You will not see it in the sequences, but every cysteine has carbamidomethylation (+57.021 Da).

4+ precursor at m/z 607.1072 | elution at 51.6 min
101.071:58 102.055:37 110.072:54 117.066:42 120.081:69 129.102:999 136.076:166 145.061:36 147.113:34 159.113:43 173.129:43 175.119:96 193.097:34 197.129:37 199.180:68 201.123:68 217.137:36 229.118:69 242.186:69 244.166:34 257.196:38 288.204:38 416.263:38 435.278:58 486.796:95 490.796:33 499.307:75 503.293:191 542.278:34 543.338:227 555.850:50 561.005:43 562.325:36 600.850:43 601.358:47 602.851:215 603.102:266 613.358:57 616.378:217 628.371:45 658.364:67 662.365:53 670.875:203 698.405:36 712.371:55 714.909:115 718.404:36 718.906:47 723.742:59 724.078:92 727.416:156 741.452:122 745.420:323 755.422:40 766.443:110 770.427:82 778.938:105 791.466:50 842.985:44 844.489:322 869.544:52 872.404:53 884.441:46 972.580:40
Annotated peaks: Q immonium (101.071); E immonium (102.055); b2^2+ (129.102); int LS-CO (173.129); y1 (175.119); int LS (201.123); int LD (229.118); int LK (242.186); b2 (257.196); y2 (288.204); y3 (416.263); b7^2+ (435.278); y8^2+ (486.796); b8-NH3^2+ (490.796); b8^2+ (499.307); y4 (503.293); y9^2+ (543.338); b9^2+ (555.850); b14^3+ (561.005); y14^3+ (562.325); y10^2+ (600.850); prec-NH3^4+ (602.851); prec-NH3^4+ 13C (603.102); b10^2+ (613.358); y5 (616.378); b5 (628.371); y11^2+ (658.364); b11-NH3^2+ (662.365); b11^2+ (670.875); y12^2+ (714.909); b12-NH3^2+ (718.906); y18^3+ (723.742); y18^3+ 13C (724.078); b12^2+ (727.416); b6 (741.452); y6 (745.420); y19^3+ (766.443); y13-NH3^2+ (770.427); y13^2+ (778.938); b13^2+ (791.466); y14^2+ (842.985); y7 (844.489); b7 (869.544); y8 (972.580)
Best hit: KKEELLKQLDDLKVELSQLR
Match probability: 99%
Other candidates: -
Modified residues: none | Theoretical neutral mass: 2424.3952 Da | Precursor error: +1.9 ppm | Matched intensity: 84% | Taxon: Homo sapiens | Order not shown by the fragments: E3-L5

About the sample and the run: The material is from Homo sapiens. The sample: strain: HEK293T; medium: DMEM with 10% fetal calf serum and 2 mM glutamine; method: Q Exactive, HCD, label-free. The proteins had been digested by trypsin. Dissociation method: HCD.